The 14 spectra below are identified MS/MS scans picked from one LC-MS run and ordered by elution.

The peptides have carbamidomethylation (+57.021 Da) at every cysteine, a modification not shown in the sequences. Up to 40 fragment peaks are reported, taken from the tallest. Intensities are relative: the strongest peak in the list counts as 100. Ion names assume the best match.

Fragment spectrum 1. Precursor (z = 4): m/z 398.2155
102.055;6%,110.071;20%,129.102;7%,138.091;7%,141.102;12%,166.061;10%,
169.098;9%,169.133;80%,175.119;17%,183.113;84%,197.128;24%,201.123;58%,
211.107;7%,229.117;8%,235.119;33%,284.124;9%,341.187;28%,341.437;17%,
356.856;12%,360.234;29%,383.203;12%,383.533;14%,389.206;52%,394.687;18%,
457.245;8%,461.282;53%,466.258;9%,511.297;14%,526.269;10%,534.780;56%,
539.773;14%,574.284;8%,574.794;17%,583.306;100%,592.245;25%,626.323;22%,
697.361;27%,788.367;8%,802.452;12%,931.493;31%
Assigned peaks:
y1 +R	175.119
y3 +GK	360.234
y4 +T	461.282
y7 +NNL	802.452
y8 +E	931.493
y9(2+) +H	534.780
y9(3+)	356.856
y10(2+) +P	583.306
y10(3+)	389.206
y12(4+) +PV	341.187
b2 +EV	229.117
y8-H2O(2+)	457.245
y9-NH3(2+)	526.269
y10-NH3(2+)	574.794
b2-H2O	211.107
a1	102.055
a2	201.123
VP-CO internal	169.133
VP internal	197.128
PH internal	235.119
PHENN internal	592.245
H immonium	110.071
y12(4+) M+1	341.437
Suggested sequence: EVPVPHENNLTGKR 0.99
Formula: C68H112N22O22
Explained intensity: 71%
Neutral mass: 1588.833 Da

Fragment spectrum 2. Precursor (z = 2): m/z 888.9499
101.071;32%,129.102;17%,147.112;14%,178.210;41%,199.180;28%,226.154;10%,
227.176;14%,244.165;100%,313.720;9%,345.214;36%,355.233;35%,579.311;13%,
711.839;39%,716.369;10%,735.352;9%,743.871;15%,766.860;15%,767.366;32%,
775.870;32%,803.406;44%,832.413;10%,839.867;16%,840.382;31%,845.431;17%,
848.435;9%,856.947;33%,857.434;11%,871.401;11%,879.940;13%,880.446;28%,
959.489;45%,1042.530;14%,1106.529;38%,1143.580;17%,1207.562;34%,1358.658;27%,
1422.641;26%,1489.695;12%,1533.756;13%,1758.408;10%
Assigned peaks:
y1 +K	147.112
y2 +P	244.165
y3 +T	345.214
y5 +SF	579.311
y6 +H	716.369
y7 +S	803.406
y9 +GV	959.489
y10 +M[+15.9949]	1106.529
y11 +T	1207.562
y13 +SQ	1422.641
y13(2+)	711.839
y14(2+) +Q	775.870
y15(2+) +L	832.413
b2 +LL	227.176
b3 +Q	355.233
b14	1533.756
b14(2+)	767.366
y1-H2O	129.102
y2-H2O	226.154
y10-CH4SO	1042.530
y11-CH4SO	1143.580
y13-CH4SO	1358.658
y14-CH4SO(2+)	743.871
y14-H2O(2+)	766.860
b8-H2O	857.434
a2	199.180
parent-CH4SO(2+)	856.947
parent-H2O(2+)	879.940
parent-NH3(2+)	880.446
Q immonium	101.071
Suggested sequence: LLQSQTM[+15.9949]GVSHSFTPK 0.99
Formula: C77H125N21O25S
Explained intensity: 83%
Neutral mass: 1775.885 Da

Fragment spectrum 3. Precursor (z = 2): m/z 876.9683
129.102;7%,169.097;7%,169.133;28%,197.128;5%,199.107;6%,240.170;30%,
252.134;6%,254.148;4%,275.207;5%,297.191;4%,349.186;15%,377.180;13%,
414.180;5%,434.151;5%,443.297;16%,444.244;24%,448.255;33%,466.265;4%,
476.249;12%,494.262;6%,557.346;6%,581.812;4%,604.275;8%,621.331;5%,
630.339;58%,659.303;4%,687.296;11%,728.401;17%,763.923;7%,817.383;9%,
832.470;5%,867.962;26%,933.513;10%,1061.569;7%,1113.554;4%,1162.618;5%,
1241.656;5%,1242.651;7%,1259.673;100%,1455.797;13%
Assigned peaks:
y2 +KK	275.207
y4 +PA	443.297
y5 +N	557.346
y7 +FQ	832.470
y8 +T	933.513
y9 +Q	1061.569
y10 +T	1162.618
y10(2+)	581.812
y11 +P	1259.673
y11(2+)	630.339
y13 +PV	1455.797
y13(2+)	728.401
y14(2+) +A	763.923
b5	494.262
y1-H2O	129.102
y11-H2O	1241.656
y11-NH3	1242.651
y11-H2O(2+)	621.331
b4-H2O	377.180
b5-H2O	476.249
a2	199.107
a5	466.265
parent-H2O(2+)	867.962
PA internal	169.097
PV-CO internal	169.133
PV internal	197.128
PAK internal	297.191
Suggested sequence: EPAPVPTQTFQNPAKK 0.99
Formula: C79H125N21O24
Explained intensity: 71%
Neutral mass: 1751.922 Da

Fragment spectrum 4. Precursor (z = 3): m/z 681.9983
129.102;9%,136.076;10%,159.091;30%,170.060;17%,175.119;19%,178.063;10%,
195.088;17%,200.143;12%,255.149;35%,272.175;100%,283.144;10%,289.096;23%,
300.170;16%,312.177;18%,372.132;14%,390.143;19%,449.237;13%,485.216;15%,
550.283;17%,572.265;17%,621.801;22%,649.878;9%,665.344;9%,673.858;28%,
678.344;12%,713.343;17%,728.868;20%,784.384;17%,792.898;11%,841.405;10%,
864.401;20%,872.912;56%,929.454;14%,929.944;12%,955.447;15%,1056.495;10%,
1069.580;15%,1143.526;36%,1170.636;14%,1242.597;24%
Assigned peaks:
y1 +R	175.119
y2 +H	312.177
y3 +H	449.237
y4 +T	550.283
y5 +Y	713.343
y6 +Q	841.405
y7 +N	955.447
y8 +T	1056.495
y9 +S	1143.526
y9(2+)	572.265
y10 +V	1242.597
y10(2+)	621.801
y11(2+) +I	678.344
y12(2+) +T	728.868
y13(2+) +Q	792.898
y14(2+) +C	872.912
y15(2+) +I	929.454
b2 +WI	300.170
y14-NH3(2+)	864.401
b6-H2O	784.384
a2	272.175
CQ internal	289.096
CQT-H2O internal	372.132
CQT internal	390.143
Y immonium	136.076
W immonium	159.091
y15(2+) M+1	929.944
Suggested sequence: WICQTIVSTNQYTHHR 0.99
Formula: C89H134N28O26S
Explained intensity: 75%
Neutral mass: 2042.973 Da

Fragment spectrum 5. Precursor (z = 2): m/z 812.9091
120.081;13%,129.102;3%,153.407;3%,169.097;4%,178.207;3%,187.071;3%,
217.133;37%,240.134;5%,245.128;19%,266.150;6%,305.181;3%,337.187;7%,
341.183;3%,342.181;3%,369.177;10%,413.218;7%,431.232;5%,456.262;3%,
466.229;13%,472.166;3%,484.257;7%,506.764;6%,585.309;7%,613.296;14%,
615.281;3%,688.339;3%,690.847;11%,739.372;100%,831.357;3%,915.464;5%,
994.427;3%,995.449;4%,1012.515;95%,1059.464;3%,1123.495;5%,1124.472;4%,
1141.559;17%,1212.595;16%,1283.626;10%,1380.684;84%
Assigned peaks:
y4	431.232
y6 +QE	688.339
y9 +GGL	915.464
y10 +P	1012.515
y10(2+)	506.764
y11 +E	1141.559
y12 +A	1212.595
y13 +A	1283.626
y14 +P	1380.684
y14(2+)	690.847
y15(2+) +P	739.372
b2 +FP	245.128
b3 +P	342.181
b4 +A	413.218
b5 +A	484.257
b6 +E	613.296
a2	217.133
a5	456.262
a6	585.309
PA internal	169.097
PAA internal	240.134
PPA internal	266.150
PPAA internal	337.187
PAAE internal	369.177
PPAAE internal	466.229
F immonium	120.081
Suggested sequence: FPPAAEPGGLQEQAGR 0.99
Formula: C71H109N21O23
Explained intensity: 92%
Neutral mass: 1623.804 Da

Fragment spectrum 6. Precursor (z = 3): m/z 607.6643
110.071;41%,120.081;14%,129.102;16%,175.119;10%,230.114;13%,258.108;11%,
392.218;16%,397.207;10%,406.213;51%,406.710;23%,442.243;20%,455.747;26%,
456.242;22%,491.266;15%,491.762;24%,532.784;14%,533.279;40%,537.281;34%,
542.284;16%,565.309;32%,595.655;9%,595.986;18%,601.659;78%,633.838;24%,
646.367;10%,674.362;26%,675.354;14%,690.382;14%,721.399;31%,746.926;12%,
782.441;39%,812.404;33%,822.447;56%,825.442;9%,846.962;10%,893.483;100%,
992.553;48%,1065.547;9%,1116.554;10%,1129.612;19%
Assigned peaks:
y1 +R	175.119
y4 +NTF	537.281
y6 +IA	721.399
y7 +T	822.447
y8 +A	893.483
y9 +V	992.553
y10 +H	1129.612
y10(2+)	565.309
y11(2+) +H	633.838
y12(2+) +L	690.382
y13(2+) +L	746.926
y14(2+) +A	782.441
y15(2+) +E	846.962
b2 +QE	258.108
y3-NH3	406.213
b6-H2O	674.362
b7-NH3	812.404
b7-NH3(2+)	406.710
b8-H2O(2+)	455.747
b8-NH3(2+)	456.242
b9-H2O(2+)	491.266
b9-NH3(2+)	491.762
b10-NH3(2+)	542.284
a2	230.114
parent-H2O(3+)	601.659
H immonium	110.071
F immonium	120.081
b6-H2O M+1	675.354
Suggested sequence: QEALLHHVATIANTFR 0.99
Formula: C81H129N25O23
Explained intensity: 82%
Neutral mass: 1819.971 Da

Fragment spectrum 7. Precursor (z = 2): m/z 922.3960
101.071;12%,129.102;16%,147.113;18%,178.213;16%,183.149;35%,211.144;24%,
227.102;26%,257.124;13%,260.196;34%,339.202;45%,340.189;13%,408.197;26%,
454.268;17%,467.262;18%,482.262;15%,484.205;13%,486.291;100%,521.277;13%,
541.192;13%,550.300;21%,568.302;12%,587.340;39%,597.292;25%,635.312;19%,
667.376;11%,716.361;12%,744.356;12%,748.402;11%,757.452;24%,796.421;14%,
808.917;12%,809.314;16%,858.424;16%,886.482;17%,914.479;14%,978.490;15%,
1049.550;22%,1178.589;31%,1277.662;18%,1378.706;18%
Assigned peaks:
y1 +K	147.113
y3 +M[+15.9949]N	408.197
y4 +I	521.277
y5 +N	635.312
y6 +L	748.402
y8 +TE	978.490
y1-H2O	129.102
b6-H2O	541.192
Q immonium	101.071
Suggested sequence: [-17.0265]-QSGSTDCFTELNIM[+15.9949]NK 0.90
Formula: C75H118N20O30S2
Explained intensity: 17%
Neutral mass: 1842.777 Da

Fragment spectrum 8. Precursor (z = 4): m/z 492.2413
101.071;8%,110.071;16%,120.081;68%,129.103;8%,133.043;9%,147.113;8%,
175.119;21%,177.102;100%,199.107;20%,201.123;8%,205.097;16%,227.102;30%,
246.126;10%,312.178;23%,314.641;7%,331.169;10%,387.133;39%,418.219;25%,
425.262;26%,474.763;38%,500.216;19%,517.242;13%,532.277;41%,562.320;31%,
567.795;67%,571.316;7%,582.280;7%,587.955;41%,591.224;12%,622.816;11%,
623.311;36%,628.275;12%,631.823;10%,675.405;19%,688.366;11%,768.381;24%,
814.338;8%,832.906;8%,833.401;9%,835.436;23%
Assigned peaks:
y1 +R	175.119
y2 +H	312.178
y3 +L	425.262
y4 +H	562.320
y5 +L	675.405
y6 +C	835.436
y6(2+)	418.219
y7(2+) +I	474.763
y8(2+) +D	532.277
y9(2+) +A	567.795
y10(2+) +Q	631.823
y11(2+) +L	688.366
y12(2+) +C	768.381
y13(2+) +E	832.906
y14(3+) +P	587.955
b2 +GF	205.097
b5 +PEC	591.224
y10-H2O(2+)	622.816
y10-NH3(2+)	623.311
a2	177.102
PE-CO internal	199.107
PE internal	227.102
PEC internal	387.133
PECL internal	500.216
PECLQ internal	628.275
Q immonium	101.071
H immonium	110.071
F immonium	120.081
C(cam) immonium	133.043
y13(2+) M+1	833.401
Suggested sequence: GFPECLQADICLHLHR 0.99
Formula: C85H132N26O24S2
Explained intensity: 90%
Neutral mass: 1964.936 Da

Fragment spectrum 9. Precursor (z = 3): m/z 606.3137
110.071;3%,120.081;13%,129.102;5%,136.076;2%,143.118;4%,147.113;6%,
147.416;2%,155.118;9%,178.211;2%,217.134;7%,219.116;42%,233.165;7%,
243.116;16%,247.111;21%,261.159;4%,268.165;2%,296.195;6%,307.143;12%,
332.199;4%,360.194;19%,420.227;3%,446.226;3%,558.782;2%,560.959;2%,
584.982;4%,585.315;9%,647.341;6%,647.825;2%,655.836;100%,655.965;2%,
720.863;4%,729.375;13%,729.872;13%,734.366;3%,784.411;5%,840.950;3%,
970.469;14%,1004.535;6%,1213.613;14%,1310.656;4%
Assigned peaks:
y1 +K	147.113
y2 +C	307.143
y3 +L	420.227
y6 +HNL	784.411
y9(2+) +GFQ	558.782
y10 +P	1213.613
y11 +P	1310.656
y11(2+)	655.836
y12(2+) +F	729.375
b2 +M[+15.9949]V	247.111
b3 +I	360.194
y1-H2O	129.102
y12-NH3(2+)	720.863
b3-CH4SO	296.195
a2	219.116
a3	332.199
parent-CH4SO(3+)	584.982
IF-CO internal	233.165
IF internal	261.159
H immonium	110.071
F immonium	120.081
y12(2+) M+1	729.872
Suggested sequence: M[+15.9949]VIFPPGFQHNLLCK 0.99
Formula: C84H129N21O20S2
Explained intensity: 77%
Neutral mass: 1815.919 Da

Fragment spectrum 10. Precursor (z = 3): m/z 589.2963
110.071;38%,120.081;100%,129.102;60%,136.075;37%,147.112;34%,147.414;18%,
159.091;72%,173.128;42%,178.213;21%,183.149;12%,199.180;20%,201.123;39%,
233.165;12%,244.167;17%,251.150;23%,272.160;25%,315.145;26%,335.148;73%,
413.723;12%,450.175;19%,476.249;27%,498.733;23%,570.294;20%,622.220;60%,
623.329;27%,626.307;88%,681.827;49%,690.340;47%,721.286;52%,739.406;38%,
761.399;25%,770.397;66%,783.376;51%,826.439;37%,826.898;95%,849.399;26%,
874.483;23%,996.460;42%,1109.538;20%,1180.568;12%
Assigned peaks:
y2 +CR	335.148
y3 +D	450.175
y5 +GD	622.220
y6 +V	721.286
y7 +K	849.399
y8 +F	996.460
y8(2+)	498.733
y9 +I	1109.538
y10 +A	1180.568
y11(2+) +A	626.307
y12(2+) +Q	690.340
y13(2+) +W	783.376
y14(2+) +S	826.898
b2 +IS	201.123
b7	770.397
y12-NH3(2+)	681.827
a2	173.128
WQ internal	315.145
F immonium	120.081
W immonium	159.091
Suggested sequence: ISWQAAIFKVGDDCR 0.99
Formula: C78H120N22O23S
Explained intensity: 66%
Neutral mass: 1764.867 Da

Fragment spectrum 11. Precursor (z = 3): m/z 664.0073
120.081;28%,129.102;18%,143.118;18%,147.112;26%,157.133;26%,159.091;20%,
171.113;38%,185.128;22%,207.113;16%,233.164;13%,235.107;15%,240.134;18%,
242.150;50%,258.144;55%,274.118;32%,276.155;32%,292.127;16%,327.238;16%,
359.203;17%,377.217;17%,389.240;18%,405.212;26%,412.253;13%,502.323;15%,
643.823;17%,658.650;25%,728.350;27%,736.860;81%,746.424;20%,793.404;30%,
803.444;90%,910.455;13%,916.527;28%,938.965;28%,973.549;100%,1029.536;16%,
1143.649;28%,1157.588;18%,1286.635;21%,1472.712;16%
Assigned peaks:
y1 +K	147.112
y2 +E	276.155
y3 +I	389.240
y4 +L	502.323
y8	1029.536
y9 +Q	1157.588
y10 +E	1286.635
y10(2+)	643.823
y11 +W	1472.712
y11(2+)	736.860
y12(2+) +I	793.404
y14(2+) +SF	910.455
y15(2+) +G	938.965
b2 +IG	171.113
b3 +S	258.144
b4 +F	405.212
y1-H2O	129.102
y11-NH3(2+)	728.350
b3-H2O	240.134
a2	143.118
a4	377.217
SF-CO internal	207.113
SF internal	235.107
GSF-H2O internal	274.118
GSF internal	292.127
F immonium	120.081
W immonium	159.091
Suggested sequence: IGSFIWEQDQHFLIEK 0.99
Formula: C94H136N22O26
Explained intensity: 60%
Neutral mass: 1989.000 Da

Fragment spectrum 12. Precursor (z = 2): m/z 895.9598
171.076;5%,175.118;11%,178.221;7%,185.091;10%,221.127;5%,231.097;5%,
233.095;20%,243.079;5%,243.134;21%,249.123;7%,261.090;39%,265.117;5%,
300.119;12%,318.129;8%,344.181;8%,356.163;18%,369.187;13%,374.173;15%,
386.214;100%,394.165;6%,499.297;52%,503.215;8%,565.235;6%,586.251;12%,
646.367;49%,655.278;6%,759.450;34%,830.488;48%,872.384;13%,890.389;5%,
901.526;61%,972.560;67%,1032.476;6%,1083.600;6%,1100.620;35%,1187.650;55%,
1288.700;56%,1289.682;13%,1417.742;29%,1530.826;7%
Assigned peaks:
y1 +R	175.118
y3 +PN	386.214
y4 +L	499.297
y5 +F	646.367
y6 +L	759.450
y7 +A	830.488
y8 +A	901.526
y9 +A	972.560
y10 +Q	1100.620
y11 +S	1187.650
y12 +T	1288.700
y13 +E	1417.742
y14 +L	1530.826
b2 +EM	261.090
b3 +L	374.173
b4 +E	503.215
b8	890.389
y3-NH3	369.187
y10-NH3	1083.600
b2-H2O	243.079
b3-H2O	356.163
b5-H2O	586.251
b8-H2O	872.384
a2	233.095
ET internal	231.097
LE internal	243.134
ETS-H2O internal	300.119
ETS internal	318.129
LET internal	344.181
y12 M+1	1289.682
Suggested sequence: EMLETSQAAALFLPNR 0.99
Formula: C78H127N21O25S
Explained intensity: 93%
Neutral mass: 1789.905 Da

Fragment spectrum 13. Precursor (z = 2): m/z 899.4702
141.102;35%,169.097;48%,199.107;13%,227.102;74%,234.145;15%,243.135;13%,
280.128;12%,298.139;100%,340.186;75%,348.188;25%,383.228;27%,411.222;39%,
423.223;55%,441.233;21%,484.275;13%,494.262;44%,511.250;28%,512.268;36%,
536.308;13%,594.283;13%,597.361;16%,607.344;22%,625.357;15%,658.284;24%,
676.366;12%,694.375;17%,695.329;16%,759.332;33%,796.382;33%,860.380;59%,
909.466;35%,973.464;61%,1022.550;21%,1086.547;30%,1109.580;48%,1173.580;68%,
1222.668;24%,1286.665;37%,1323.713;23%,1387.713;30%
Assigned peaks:
y2 +SK	234.145
y3 +N	348.188
y4 +Y	511.250
y5 +M[+15.9949]	658.284
y6 +T	759.332
y7 +T	860.380
y8 +L	973.464
y9 +L	1086.547
y10 +S	1173.580
y11 +L	1286.665
y12 +T	1387.713
b2 +AP	169.097
b3 +E	298.139
b4 +L	411.222
b5 +T	512.268
b6 +L	625.357
y5-CH4SO	594.283
y6-CH4SO	695.329
y7-CH4SO	796.382
y8-CH4SO	909.466
y9-CH4SO	1022.550
y10-CH4SO	1109.580
y11-CH4SO	1222.668
y12-CH4SO	1323.713
b3-H2O	280.128
b5-H2O	494.262
b6-H2O	607.344
a2	141.102
a4	383.228
a5	484.275
a6	597.361
PE-CO internal	199.107
PE internal	227.102
EL internal	243.135
PEL internal	340.186
PELT internal	441.233
Suggested sequence: APELTLSLLTTM[+15.9949]YNSK 0.99
Formula: C79H132N18O27S
Explained intensity: 93%
Neutral mass: 1796.926 Da

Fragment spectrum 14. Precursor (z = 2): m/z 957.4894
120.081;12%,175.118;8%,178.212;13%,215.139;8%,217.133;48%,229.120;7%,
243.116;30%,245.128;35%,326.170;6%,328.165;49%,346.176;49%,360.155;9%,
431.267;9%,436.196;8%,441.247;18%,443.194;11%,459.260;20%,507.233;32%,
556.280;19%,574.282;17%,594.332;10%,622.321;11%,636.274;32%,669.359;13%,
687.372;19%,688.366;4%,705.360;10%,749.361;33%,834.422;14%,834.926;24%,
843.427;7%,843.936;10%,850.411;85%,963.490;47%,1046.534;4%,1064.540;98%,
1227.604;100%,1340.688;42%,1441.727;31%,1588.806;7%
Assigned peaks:
y1 +R	175.118
y3 +CT	436.196
y4 +A	507.233
y5 +E	636.274
y6 +L	749.361
y8 +LT	963.490
y10 +YT	1227.604
y11 +L	1340.688
y12 +T	1441.727
y13 +F	1588.806
y14(2+) +P	843.427
b2 +LD	229.120
b3 +P	326.170
b5 +FT	574.282
b6 +L	687.372
y14-H2O(2+)	834.422
y14-NH3(2+)	834.926
b5-H2O	556.280
b6-H2O	669.359
b9-H2O	1046.534
TL internal	215.139
PF-CO internal	217.133
PF internal	245.128
PFT-H2O internal	328.165
PFT internal	346.176
DPF internal	360.155
PFTL internal	459.260
PFTLY internal	622.321
F immonium	120.081
b6 M+1	688.366
y14(2+) M+1	843.936
Suggested sequence: LDPFTLYTLTLEACTR 0.99
Formula: C86H136N20O27S
Explained intensity: 72%
Neutral mass: 1912.964 Da

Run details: Recorded for this sample: run type: standard; material: synthetic tryptic peptide pool. Instrument and fragmentation method: Orbitrap Fusion ETD, HCD. These are synthetic peptides, not a digest.